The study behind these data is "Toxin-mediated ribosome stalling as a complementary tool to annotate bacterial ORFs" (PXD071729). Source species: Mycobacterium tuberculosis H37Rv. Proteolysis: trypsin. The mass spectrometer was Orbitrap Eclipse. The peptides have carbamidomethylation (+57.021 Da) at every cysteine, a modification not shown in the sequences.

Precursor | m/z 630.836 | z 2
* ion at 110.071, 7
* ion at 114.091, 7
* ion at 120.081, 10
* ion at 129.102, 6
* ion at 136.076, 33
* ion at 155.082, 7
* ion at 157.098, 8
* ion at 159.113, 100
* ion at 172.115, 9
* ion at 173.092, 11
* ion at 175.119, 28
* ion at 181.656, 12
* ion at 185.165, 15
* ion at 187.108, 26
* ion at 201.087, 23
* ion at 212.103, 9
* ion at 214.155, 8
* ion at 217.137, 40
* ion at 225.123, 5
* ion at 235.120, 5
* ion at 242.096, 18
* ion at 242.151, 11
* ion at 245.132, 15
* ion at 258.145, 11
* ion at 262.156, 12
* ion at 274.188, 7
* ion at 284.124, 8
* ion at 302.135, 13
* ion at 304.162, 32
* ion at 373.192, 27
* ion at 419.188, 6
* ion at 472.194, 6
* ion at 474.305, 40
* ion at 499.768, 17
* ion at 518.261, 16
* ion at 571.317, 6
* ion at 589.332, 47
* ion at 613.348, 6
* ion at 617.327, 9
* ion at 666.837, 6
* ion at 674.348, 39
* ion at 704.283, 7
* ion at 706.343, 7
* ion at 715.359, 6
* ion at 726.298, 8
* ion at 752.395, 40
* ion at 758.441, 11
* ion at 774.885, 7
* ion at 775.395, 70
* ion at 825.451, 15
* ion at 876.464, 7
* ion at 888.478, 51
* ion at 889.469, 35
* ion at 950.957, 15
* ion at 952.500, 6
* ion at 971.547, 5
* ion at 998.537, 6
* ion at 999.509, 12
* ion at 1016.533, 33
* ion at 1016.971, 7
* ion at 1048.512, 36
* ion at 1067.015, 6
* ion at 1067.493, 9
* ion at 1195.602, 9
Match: MLQLTGVVDER (prob. 99%)
Modifications: none | Formula: C53H93N15O18S | Calculated mass: 1259.6544 Da | Matched intensity: 37% | Backbone bonds with an ion: 9 of 10 | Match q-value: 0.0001 | Organism: Mycobacterium tuberculosis | Measured neutral mass: 1259.657 Da | Order not shown by the fragments: M1-L2
Peak labels: y1 +R at 175.12 | y2 +E at 304.16 | y3 +D at 419.19 | y4 +V at 518.26 | y5 +V at 617.33 | y6 +G at 674.35 | y7 +T at 775.40 | y8 +L at 888.48 | y9 +Q at 1016.53 | b2 +ML at 245.13 | b3 +Q at 373.19 | y9-H2O at 998.54 | y9-NH3 at 999.51 | y9-H2O 2+ at 499.77 | b8-NH3 at 825.45 | a2 at 217.14
Another precursor seems to contribute: SVAETMGNYHPHGDASIYDSLVR (4+), giving b2 at 187.11 | b3 at 258.15 | y2 at 274.19 | y4 at 474.31 | y5 at 589.33 | y6 at 752.40 | y11 at 1195.60